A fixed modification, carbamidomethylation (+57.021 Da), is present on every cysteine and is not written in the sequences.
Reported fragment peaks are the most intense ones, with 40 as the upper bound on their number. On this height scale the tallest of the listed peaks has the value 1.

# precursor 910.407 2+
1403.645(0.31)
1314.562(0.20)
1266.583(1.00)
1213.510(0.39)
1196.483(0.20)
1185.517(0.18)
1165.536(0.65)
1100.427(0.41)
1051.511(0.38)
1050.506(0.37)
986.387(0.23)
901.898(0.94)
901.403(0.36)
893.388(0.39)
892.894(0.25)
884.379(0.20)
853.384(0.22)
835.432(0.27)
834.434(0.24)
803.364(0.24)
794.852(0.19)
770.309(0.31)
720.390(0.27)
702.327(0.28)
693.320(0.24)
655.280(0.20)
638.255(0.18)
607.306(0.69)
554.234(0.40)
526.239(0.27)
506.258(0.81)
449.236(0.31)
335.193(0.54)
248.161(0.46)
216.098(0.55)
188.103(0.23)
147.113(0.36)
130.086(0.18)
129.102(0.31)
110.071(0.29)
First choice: NTSNHTN[+0.9840]SENLTGNSTK - confident, 98%
Intensity explained: 89% | Residues the ladder does not order: S3-N4, S8-E9
Fragment annotation:
imm. H	110.071
y1-H2O	129.102
y1-NH3	130.086
y1	147.113
a2	188.103
b2	216.098
y2	248.161
y3	335.193
y4	449.236
y5	506.258
a5	526.239
b5	554.234
y6	607.306
b6-NH3	638.255
b6	655.280
y13-H2O 2+	693.320
y13 2+	702.327
y7	720.390
b7	770.309
y8	834.434
y16 2+	853.384
p-H2O 2+	901.403
p-NH3 2+	901.898
b9	986.387
y10	1050.506
y10 13C	1051.511
b10	1100.427
y11	1165.536
a11	1185.517
b11-NH3	1196.483
b11	1213.510
y12	1266.583
b12	1314.562
y13	1403.645

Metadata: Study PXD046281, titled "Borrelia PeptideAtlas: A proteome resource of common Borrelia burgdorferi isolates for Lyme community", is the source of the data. The sample originates from Borreliella burgdorferi. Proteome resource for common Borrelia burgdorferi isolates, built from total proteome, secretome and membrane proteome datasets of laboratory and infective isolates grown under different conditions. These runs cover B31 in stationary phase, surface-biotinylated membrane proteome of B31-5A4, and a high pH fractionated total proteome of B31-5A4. Sample conditions: run type: fraction series; strain: B31-5A4; extract: total proteome, high pH reversed-phase fractionation; fraction: fraction 6.